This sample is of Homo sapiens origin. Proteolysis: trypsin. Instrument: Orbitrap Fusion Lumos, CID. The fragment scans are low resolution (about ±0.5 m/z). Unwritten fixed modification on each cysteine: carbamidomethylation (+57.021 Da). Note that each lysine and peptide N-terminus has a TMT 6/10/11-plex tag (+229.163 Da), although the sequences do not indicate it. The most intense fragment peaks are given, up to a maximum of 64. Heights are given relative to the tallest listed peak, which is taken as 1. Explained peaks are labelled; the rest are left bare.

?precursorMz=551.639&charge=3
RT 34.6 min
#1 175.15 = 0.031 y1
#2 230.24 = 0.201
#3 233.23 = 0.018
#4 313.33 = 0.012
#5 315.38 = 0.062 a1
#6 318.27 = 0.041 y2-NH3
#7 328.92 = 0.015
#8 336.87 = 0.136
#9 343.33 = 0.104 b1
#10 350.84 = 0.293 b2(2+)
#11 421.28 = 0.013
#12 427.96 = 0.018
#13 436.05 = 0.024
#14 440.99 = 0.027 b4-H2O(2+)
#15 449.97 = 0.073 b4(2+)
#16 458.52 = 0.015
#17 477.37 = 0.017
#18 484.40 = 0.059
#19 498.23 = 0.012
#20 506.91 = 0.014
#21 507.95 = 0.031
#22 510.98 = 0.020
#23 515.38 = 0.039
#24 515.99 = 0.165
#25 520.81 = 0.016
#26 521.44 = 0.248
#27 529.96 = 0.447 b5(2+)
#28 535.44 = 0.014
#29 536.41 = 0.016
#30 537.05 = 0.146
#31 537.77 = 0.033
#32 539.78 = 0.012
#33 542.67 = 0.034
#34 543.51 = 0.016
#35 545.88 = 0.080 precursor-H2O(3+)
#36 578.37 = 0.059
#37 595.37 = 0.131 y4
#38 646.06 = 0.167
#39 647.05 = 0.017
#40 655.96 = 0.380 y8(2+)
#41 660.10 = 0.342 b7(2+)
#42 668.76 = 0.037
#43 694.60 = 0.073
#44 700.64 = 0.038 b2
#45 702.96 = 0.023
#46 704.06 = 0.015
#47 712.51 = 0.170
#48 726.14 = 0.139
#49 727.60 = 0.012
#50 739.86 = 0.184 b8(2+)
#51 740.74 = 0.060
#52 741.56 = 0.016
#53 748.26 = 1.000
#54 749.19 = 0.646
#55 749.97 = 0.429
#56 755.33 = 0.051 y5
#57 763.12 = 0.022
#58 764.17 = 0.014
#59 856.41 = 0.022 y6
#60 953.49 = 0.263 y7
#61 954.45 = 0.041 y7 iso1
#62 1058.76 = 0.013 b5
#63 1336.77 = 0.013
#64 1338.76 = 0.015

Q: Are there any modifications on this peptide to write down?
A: No, none to report.

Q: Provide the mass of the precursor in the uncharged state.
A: Taking the proton mass 1.00728 off the m/z and then multiplying by 3 gives 1651.895 Da.

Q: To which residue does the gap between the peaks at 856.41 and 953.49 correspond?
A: A difference of 97.08 is observed; it matches proline (P), residue mass 97.05.

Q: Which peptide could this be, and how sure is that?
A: IKPTCPYCR
Chance of being right: 0.99
Also possible: nothing close

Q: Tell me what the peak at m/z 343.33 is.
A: For m/z 343.33, the assignment is b1: the first residue (I), charge 1+.

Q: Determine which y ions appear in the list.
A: y1, y4, y5, y6, y7 and y8.

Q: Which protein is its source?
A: Glutaredoxin-1 (GLRX, P35754), residues 19 to 27.